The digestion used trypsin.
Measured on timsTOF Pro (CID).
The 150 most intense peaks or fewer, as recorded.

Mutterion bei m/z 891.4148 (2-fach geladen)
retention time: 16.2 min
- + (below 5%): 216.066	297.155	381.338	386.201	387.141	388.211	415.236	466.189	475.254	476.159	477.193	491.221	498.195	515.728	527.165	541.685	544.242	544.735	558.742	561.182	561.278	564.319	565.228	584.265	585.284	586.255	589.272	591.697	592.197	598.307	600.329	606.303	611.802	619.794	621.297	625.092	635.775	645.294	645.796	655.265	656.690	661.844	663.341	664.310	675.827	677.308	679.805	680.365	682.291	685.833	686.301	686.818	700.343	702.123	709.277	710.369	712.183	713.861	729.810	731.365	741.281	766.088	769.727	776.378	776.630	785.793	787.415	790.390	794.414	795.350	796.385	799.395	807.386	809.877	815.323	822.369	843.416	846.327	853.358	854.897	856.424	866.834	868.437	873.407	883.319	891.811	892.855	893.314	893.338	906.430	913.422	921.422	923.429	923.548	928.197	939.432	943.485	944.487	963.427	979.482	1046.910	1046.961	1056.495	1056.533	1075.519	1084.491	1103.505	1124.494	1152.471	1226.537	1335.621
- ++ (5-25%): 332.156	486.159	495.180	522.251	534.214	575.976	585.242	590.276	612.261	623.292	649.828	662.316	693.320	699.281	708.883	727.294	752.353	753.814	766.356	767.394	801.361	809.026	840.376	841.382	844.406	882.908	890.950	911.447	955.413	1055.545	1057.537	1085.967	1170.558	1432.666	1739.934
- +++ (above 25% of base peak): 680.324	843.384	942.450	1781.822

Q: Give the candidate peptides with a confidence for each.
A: YSVDFDIVYGTPDYK (99%)

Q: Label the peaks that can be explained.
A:
ion	m/z
b3-H2O	332.156
int. FDIV	475.254
int. VDFD	477.193
y4	522.251
a5	584.265
b5	612.261
y5	623.292
y6-H2O	662.316
y6	680.324
b6-H2O	709.277
b6	727.294
y13^2	766.356
y14-NH3^2	801.361
y14^2	809.877
b7-H2O	822.369
b7	840.376
y7	843.384
prec-NH3^2	882.908
a8	911.447
b8-H2O	921.422
b8	939.432
y8	942.450
y9	1055.545
b9-H2O	1084.491
y10	1170.558
y12	1432.666
prec	1781.822

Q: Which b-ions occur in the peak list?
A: b5, b6, b7 and b8.

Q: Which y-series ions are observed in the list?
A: y4, y5, y6, y7, y8, y9, y10, y12, y13 and y14.

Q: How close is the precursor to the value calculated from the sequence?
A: theoretical_mz=891.4171; error=-2.5 ppm.